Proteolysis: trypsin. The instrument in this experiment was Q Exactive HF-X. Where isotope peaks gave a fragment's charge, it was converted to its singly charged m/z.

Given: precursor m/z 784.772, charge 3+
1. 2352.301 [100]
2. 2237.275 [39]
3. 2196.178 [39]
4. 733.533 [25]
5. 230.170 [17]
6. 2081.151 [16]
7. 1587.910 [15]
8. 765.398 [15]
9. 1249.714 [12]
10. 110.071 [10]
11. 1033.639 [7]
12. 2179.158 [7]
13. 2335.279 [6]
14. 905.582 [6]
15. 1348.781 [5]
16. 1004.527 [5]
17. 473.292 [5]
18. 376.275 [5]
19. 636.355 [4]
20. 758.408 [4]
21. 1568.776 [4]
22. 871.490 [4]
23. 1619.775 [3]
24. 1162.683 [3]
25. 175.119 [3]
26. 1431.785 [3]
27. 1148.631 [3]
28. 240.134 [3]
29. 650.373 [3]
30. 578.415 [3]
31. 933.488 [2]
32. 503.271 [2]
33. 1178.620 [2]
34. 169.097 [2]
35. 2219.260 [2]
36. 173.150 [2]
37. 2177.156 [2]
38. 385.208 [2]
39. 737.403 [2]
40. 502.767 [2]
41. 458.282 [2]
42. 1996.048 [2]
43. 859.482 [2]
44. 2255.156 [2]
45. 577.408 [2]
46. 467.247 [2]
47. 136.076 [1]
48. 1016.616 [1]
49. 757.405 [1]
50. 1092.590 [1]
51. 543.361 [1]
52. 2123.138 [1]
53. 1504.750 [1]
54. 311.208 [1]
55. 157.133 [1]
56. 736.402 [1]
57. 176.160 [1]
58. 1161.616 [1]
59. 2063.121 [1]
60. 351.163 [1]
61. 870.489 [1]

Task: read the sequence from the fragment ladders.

A neutral mass of 2351.294 Da follows from the precursor at m/z 784.772 with charge 3+.

The y-ion series, read from the C-terminus, with a start of 19.018 (water plus a proton):
y1 376.275: +357.257 = K(+229.16)
y2 733.533: +357.258 = K(+229.16)
y4 905.582: +172.049 = a gap, perhaps D + G
y5 1033.639: +128.057 = Q
y6 1162.683: +129.044 = E
y7 1249.714: +87.031 = S
y8 1348.781: +99.067 = V
y? 1587.910: +239.129 = an unassigned stretch
y? 2237.275: +649.365 = an unassigned stretch
From the final y ion to the full peptide (MH+): 115.03 = D

Here is the b series, read from the N-terminus and starting from a proton (1.007):
b2 473.292: +472.285 = a gap, perhaps D + K(+229.16)
b3 636.355: +163.063 = Y
b4 765.398: +129.043 = E
b6 933.488: +168.090 = a gap, perhaps A + P
b7 1004.527: +71.039 = A
b? 1504.750: +500.223 = an unassigned stretch
b? 1619.775: +115.025 = D
From the last b ion to the whole peptide (MH+ - H2O): 714.52 = tentatively K(+229.16) + K(+229.16)

Between the cleavages of b 473.292 and y 2237.275, by the precursor mass: 357.26 = K(+229.16)
Between the cleavages of b 1504.750 and y 905.582, by the precursor mass: 57.02 = G

These steps get as far as DK(+229.16)YE[168.090]AVSEQGDK(+229.16)K(+229.16), leaving the gaps open.

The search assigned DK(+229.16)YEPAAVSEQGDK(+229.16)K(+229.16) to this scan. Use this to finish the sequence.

PA accounts for the 168.090 gap (calc. 168.090).
The whole peptide comes to 2351.294 Da, against 2351.294 measured.

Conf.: 99%
Peak annotations: [(376.28, "y1"), (733.53, "y2"), (905.58, "y4"), (1033.64, "y5"), (1162.68, "y6"), (1249.71, "y7"), (1348.78, "y8"), (1587.91, "y11"), (2237.28, "y14"), (473.29, "b2"), (636.36, "b3"), (765.40, "b4"), (933.49, "b6"), (467.25, "b6 2+"), (1004.53, "b7"), (502.77, "b7 2+"), (1504.75, "b12"), (1619.78, "b13"), (1016.62, "y5-NH3"), (2219.26, "y14-H2O"), (737.40, "a4"), (2352.30, "prec"), (240.13, "int(PAA)"), (650.37, "int(K(+229.16)YE)"), (136.08, "imm Y"), (230.17, "tag ion")]